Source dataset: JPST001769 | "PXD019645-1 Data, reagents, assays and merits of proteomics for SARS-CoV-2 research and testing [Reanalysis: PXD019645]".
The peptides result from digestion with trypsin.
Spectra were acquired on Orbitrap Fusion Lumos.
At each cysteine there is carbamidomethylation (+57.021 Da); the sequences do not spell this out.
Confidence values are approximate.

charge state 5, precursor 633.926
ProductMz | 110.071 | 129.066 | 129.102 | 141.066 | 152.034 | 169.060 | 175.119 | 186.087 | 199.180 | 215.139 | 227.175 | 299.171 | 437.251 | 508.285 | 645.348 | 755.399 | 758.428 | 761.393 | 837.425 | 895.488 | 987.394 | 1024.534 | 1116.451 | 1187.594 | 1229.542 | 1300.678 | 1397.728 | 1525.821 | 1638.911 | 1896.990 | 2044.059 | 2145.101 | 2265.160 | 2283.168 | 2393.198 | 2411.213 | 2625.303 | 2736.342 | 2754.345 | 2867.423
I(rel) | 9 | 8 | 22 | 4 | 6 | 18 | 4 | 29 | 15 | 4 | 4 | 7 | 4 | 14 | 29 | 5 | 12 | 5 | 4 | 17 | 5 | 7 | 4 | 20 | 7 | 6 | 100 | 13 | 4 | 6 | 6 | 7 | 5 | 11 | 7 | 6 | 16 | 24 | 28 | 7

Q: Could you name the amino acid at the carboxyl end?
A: Residue: arginine (R).

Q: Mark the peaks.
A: immonium H (110.071), b2-NH3 (169.060), y1 (175.119), b2 (186.087), internal-LI-CO (199.180), internal-LI (227.175), b3 (299.171), y3 (437.251), y4 (508.285), y5 (645.348), b7 (755.399), y6 (758.428), y18³⁺ (761.393), y20³⁺ (837.425), y7 (895.488), y8 (1024.534), y9 (1187.594), y10 (1300.678), y11 (1397.728), y12 (1525.821), y13 (1638.911), y15 (1896.990), y16 (2044.059), y17 (2145.101), y18-NH3 (2265.160), y19-H2O (2393.198), y19 (2411.213), y21 (2625.303), y22-H2O (2736.342), y22 (2754.345), y23 (2867.423)

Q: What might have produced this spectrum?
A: GQLIEDVEHTFEEIKPLYEHLHAYVR
Confidence: secure, 99%

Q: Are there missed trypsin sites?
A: No.

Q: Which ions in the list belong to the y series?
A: y1, y3, y4, y5, y6, y7, y8, y9, y10, y11, y12, y13, y15, y16, y17, y18, y19, y20, y21, y22 and y23.